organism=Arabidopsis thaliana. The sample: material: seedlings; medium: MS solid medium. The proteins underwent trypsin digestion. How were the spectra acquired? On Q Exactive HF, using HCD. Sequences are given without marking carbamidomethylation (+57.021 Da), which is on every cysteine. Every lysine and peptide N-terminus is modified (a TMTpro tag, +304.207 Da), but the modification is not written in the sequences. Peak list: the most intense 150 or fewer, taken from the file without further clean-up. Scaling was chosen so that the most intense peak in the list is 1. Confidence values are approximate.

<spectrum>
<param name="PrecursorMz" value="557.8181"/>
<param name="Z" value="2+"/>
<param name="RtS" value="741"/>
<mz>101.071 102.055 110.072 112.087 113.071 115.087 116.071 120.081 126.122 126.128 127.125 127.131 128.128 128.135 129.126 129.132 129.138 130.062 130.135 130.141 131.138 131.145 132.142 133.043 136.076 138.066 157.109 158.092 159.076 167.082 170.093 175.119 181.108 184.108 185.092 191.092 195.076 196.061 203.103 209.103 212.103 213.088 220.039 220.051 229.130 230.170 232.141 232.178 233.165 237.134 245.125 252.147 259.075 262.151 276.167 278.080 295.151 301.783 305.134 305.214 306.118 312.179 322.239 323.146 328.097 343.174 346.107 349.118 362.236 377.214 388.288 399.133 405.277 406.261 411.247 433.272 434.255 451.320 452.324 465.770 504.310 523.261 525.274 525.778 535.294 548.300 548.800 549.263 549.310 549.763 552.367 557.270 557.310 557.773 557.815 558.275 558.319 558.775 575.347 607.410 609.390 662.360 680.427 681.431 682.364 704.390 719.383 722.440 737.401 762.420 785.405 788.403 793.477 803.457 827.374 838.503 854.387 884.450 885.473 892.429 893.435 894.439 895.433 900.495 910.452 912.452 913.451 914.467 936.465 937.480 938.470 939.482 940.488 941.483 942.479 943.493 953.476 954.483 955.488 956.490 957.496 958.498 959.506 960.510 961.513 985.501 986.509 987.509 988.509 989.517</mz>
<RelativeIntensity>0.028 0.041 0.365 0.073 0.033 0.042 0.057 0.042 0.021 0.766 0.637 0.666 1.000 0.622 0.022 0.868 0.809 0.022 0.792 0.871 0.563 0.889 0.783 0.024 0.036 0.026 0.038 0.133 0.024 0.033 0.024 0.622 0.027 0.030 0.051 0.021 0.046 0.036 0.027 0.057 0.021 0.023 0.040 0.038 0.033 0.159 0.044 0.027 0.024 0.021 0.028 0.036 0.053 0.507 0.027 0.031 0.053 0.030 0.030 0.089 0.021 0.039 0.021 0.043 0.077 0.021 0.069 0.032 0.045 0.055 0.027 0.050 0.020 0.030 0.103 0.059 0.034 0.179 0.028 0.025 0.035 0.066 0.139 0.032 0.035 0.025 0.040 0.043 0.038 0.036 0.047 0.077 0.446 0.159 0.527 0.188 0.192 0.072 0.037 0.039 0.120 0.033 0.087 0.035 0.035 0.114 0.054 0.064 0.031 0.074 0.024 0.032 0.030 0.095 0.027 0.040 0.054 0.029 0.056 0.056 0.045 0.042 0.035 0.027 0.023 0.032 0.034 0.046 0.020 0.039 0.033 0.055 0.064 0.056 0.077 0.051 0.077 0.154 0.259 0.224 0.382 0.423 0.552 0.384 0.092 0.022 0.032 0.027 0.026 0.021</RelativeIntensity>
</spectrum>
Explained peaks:
* 175.12 = y1
* 312.18 = y2
* 411.25 = y3
* 682.36 = y6
* 433.27 = b1
* 504.31 = b2
* 575.35 = b3
* 704.39 = b4
* 803.46 = b5
* 157.11 = y1-H2O
* 158.09 = y1-NH3
* 295.15 = y2-NH3
* 523.26 = y4-NH3
* 405.28 = a1
* 549.31 = precursor-NH3²⁺
* 557.82 = precursor²⁺
* 101.07 = immonium Q
* 102.06 = immonium E
* 110.07 = immonium H
* 112.09 = immonium R-NH3
* 305.21 = whole tag
* 126.12 = reporter
* 126.13 = reporter
* 127.13 = reporter
* 127.13 = reporter
* 128.13 = reporter
* 128.14 = reporter
* 129.13 = reporter
* 129.13 = reporter
* 129.14 = reporter
* 130.14 = reporter
* 130.14 = reporter
* 131.14 = reporter
* 131.15 = reporter
* 132.14 = reporter
* 558.32 = precursor²⁺+i
Assignment: QAAEVHR
Reliability: 95%
Elemental formula: C41[13C]7H80N14[15N]2O14; Calculated monoisotopic mass: 1113.6215 Da; Intensity explained: 60%; Bond coverage: 6 of 6; Precursor neutral mass: 1113.622 Da; Order not fixed by the main ion series: none